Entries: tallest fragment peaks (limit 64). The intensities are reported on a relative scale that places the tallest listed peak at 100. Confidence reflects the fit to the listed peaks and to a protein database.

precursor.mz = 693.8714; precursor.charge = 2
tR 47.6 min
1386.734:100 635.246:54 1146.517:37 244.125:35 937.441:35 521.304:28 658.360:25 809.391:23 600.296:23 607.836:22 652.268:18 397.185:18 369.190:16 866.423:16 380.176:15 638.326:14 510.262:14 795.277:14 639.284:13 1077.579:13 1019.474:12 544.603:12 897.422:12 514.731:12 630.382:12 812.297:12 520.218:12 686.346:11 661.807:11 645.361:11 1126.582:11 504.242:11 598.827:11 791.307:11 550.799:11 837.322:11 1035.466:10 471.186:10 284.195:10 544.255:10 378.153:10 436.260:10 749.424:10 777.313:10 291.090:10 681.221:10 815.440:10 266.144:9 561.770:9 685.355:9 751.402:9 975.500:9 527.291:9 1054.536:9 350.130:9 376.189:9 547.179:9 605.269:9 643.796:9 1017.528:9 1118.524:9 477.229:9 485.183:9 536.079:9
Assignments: y2-NH3 (244.125), b4 (397.185), int QLDF (504.242), b5 (510.262), y4 (521.304), y10-H2O 2+ (598.827), y10 2+ (607.836), b6 (638.326), y11 2+ (658.360), prec-NH3 2+ (685.355), y6 (749.424), b7 (751.402), b8 (866.423), y9 (1077.579), b10 (1126.582), prec (1386.734)
What it could be:
#1 ATHSIQLDFINK | very strong, 99%
Modified residues: none | Formula: C62H99N17O19 | Calculated mass: 1385.7303 Da | Bond coverage: 9 of 11 | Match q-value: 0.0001 | Observed mass: 1385.728 Da | Order not fixed by the main ion series: F9-I10, N11-K12

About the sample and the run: Digestion of the proteins employed trypsin. Instrument for these spectra: timsTOF Pro.